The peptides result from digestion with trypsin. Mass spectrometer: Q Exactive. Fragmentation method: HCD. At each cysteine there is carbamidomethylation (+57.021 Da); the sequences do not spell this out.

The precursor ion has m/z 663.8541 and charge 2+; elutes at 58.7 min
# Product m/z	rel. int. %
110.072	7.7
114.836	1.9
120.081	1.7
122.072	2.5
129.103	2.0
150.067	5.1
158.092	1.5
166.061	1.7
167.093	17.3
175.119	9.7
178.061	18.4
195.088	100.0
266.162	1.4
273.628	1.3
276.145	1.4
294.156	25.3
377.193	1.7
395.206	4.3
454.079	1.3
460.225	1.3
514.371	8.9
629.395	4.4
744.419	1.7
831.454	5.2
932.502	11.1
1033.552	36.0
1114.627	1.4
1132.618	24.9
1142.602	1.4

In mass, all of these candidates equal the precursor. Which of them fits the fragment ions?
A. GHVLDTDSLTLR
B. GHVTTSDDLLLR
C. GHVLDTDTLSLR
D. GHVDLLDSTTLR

Candidate B: GHVTTSDDLLLR. Matching b and y ions: 5 for A, 11 for B, 5 for C and 5 for D.

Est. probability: 99%
Peak annotations: 110.072 -> H immonium | 158.092 -> y1-NH3 | 167.093 -> a2 | 175.119 -> y1 | 195.088 -> b2 | 266.162 -> a3 | 276.145 -> b3-H2O | 294.156 -> b3 | 377.193 -> b4-H2O | 395.206 -> b4 | 514.371 -> y4 | 629.395 -> y5 | 744.419 -> y6 | 831.454 -> y7 | 932.502 -> y8 | 1033.552 -> y9 | 1132.618 -> y10